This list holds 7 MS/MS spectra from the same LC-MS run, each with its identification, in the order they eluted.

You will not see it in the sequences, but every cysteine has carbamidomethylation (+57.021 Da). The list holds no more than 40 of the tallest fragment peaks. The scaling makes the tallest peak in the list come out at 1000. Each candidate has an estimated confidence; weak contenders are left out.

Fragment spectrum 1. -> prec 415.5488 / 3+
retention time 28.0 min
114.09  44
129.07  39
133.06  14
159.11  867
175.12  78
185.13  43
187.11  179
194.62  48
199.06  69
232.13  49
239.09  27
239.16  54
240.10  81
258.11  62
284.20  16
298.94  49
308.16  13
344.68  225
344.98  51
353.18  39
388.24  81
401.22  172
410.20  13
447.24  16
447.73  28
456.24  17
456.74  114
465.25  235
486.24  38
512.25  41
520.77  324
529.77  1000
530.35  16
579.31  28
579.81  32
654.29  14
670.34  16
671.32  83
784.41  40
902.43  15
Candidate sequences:
  SVEQLGQDGRR: 99%
Assignments: 175.12 -> y1 | 388.24 -> y3 | 194.62 -> y3²⁺ | 344.68 -> y6²⁺ | 401.22 -> y7²⁺ | 465.25 -> y8²⁺ | 529.77 -> y9²⁺ | 579.31 -> y10²⁺ | 187.11 -> b2 | 486.24 -> y4-NH3 | 670.34 -> y6-H2O | 671.32 -> y6-NH3 | 784.41 -> y7-NH3 | 456.24 -> y8-H2O²⁺ | 456.74 -> y8-NH3²⁺ | 520.77 -> y9-H2O²⁺ | 159.11 -> a2 | 240.10 -> internal EQ-H2O | 258.11 -> internal EQ | 579.81 -> y10²⁺ M+1

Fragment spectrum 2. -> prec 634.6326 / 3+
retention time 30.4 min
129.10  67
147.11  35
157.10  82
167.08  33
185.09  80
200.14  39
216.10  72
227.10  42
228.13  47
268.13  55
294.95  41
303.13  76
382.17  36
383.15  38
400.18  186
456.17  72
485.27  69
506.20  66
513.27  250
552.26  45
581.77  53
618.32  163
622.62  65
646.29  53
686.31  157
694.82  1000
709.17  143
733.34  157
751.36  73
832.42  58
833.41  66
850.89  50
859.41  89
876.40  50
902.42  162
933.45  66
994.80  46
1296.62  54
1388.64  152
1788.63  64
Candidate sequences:
  PSTNIPENDTVDGREEK as its M+1 isotope: 90%
Assignments: 147.11 -> y1 | 618.32 -> y5 | 733.34 -> y6 | 832.42 -> y7 | 933.45 -> y8 | 581.77 -> y10²⁺ | 646.29 -> y11²⁺ | 1388.64 -> y12 | 694.82 -> y12²⁺ | 751.36 -> y13²⁺ | 902.42 -> y16²⁺ | 185.09 -> b2 | 400.18 -> b4 | 513.27 -> b5 | 129.10 -> y1-H2O | 686.31 -> y12-NH3²⁺ | 167.08 -> b2-H2O | 268.13 -> b3-H2O | 382.17 -> b4-H2O | 383.15 -> b4-NH3 | 157.10 -> a2 | 485.27 -> a5 | 200.14 -> internal NI-CO | 216.10 -> internal TN | 227.10 -> internal PE | 228.13 -> internal NI | 303.13 -> internal STN | 456.17 -> internal PEND | 833.41 -> y7 M+1

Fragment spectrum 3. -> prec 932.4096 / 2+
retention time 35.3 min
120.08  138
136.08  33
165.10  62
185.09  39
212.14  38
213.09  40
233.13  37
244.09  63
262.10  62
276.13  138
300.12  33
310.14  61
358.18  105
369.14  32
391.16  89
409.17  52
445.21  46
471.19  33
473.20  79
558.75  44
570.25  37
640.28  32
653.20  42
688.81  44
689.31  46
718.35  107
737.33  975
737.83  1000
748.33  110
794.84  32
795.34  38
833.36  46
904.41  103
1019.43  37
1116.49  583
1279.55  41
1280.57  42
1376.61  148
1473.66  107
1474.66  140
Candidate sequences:
  FQDPPYPDADSGSASGPR: 99%
Assignments: 718.35 -> y8 | 904.41 -> y10 | 1019.43 -> y11 | 1116.49 -> y12 | 558.75 -> y12²⁺ | 1279.55 -> y13 | 640.28 -> y13²⁺ | 1376.61 -> y14 | 688.81 -> y14²⁺ | 1473.66 -> y15 | 737.33 -> y15²⁺ | 794.84 -> y16²⁺ | 276.13 -> b2 | 391.16 -> b3 | 748.33 -> b6 | 471.19 -> b4-NH3 | 185.09 -> internal DP-CO | 213.09 -> internal DP | 244.09 -> internal QD | 310.14 -> internal DPP | 358.18 -> internal PPY | 473.20 -> internal DPPY | 570.25 -> internal PPYPD | 120.08 -> F immonium | 136.08 -> Y immonium | 689.31 -> y14²⁺ M+1 | 737.83 -> y15²⁺ M+1 | 795.34 -> y16²⁺ M+1 | 1474.66 -> y15 M+1

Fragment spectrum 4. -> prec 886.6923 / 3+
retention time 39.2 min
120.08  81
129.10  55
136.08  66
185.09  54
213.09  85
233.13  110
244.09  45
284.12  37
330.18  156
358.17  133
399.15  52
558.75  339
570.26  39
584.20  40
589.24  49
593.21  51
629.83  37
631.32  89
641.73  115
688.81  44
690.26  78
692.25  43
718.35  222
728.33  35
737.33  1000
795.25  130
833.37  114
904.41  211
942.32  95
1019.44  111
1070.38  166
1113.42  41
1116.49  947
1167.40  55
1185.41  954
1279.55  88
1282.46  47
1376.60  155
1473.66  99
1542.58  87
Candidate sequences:
  RTSECCFQ(+0.98)DPPYPDADSGSASGPR: 90%
Assignments: 631.32 -> y7 | 718.35 -> y8 | 833.37 -> y9 | 904.41 -> y10 | 1019.44 -> y11 | 1116.49 -> y12 | 558.75 -> y12²⁺ | 1279.55 -> y13 | 1376.60 -> y14 | 688.81 -> y14²⁺ | 1473.66 -> y15 | 737.33 -> y15²⁺ | 728.33 -> y15-H2O²⁺ | 1113.42 -> b20-NH3²⁺ | 185.09 -> internal DP-CO | 213.09 -> internal DP | 284.12 -> internal PDA | 358.17 -> internal PPY | 399.15 -> internal PDAD | 120.08 -> F immonium | 136.08 -> Y immonium

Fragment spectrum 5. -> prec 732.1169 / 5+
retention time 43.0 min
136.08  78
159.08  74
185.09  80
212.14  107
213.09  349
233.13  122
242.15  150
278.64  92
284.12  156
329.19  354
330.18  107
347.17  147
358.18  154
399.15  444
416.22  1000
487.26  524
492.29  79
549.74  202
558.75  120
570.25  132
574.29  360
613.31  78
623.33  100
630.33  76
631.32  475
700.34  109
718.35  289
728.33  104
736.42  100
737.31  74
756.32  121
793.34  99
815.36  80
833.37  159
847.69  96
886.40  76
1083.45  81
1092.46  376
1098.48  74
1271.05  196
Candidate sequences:
  (+43.01)-LLSRQGAACRTSECCFQDPPYPDADSGSASGPR: 90%
Assignments: 329.19 -> y3 | 416.22 -> y4 | 487.26 -> y5 | 574.29 -> y6 | 631.32 -> y7 | 718.35 -> y8 | 833.37 -> y9 | 558.75 -> y12²⁺ | 1271.05 -> b21²⁺ | 278.64 -> y6-H2O²⁺ | 613.31 -> y7-H2O | 700.34 -> y8-H2O | 815.36 -> y9-H2O | 886.40 -> y10-H2O | 1098.48 -> y12-H2O | 549.74 -> y12-H2O²⁺ | 728.33 -> y15-H2O²⁺ | 159.08 -> internal SA | 185.09 -> internal DP-CO | 213.09 -> internal DP | 284.12 -> internal PDA | 358.18 -> internal PPY | 399.15 -> internal PDAD | 570.25 -> internal PPYPD | 136.08 -> Y immonium

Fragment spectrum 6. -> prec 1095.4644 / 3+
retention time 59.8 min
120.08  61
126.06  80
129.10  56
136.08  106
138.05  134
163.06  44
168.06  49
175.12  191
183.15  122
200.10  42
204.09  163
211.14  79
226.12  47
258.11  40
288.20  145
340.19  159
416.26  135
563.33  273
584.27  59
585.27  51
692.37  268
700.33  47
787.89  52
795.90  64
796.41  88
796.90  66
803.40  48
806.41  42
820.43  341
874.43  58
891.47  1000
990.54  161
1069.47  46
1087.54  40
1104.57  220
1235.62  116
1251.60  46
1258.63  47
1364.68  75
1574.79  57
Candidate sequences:
  GDCGPQDDDTESCLCPLEMNVAQEFQLR: 90%
Assignments: 175.12 -> y1 | 288.20 -> y2 | 416.26 -> y3 | 563.33 -> y4 | 692.37 -> y5 | 820.43 -> y6 | 891.47 -> y7 | 990.54 -> y8 | 1104.57 -> y9 | 1235.62 -> y10 | 1574.79 -> y13 | 803.40 -> y6-NH3 | 874.43 -> y7-NH3 | 183.15 -> internal PL-CO | 200.10 -> internal AQ | 211.14 -> internal PL | 226.12 -> internal PQ | 258.11 -> internal QE | 340.19 -> internal PLE | 585.27 -> internal PLEMN | 120.08 -> F immonium

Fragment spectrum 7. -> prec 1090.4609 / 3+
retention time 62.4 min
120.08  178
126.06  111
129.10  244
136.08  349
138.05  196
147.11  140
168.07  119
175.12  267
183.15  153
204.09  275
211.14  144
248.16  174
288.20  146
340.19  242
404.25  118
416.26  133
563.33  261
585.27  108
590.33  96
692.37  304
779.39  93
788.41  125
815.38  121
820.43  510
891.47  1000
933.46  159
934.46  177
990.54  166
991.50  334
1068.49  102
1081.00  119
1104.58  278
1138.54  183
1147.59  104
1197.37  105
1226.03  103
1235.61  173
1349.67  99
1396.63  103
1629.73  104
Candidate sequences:
  (+42.01)-DCGPQDDDTESCLCPLEMNVAQEFQLR: 90%
Assignments: 175.12 -> y1 | 288.20 -> y2 | 416.26 -> y3 | 563.33 -> y4 | 692.37 -> y5 | 820.43 -> y6 | 891.47 -> y7 | 990.54 -> y8 | 1104.58 -> y9 | 1235.61 -> y10 | 779.39 -> y13-NH3²⁺ | 183.15 -> internal PL-CO | 211.14 -> internal PL | 340.19 -> internal PLE | 585.27 -> internal PLEMN | 120.08 -> F immonium

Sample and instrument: The sample comes from Homo sapiens. The fragmentation method was HCD.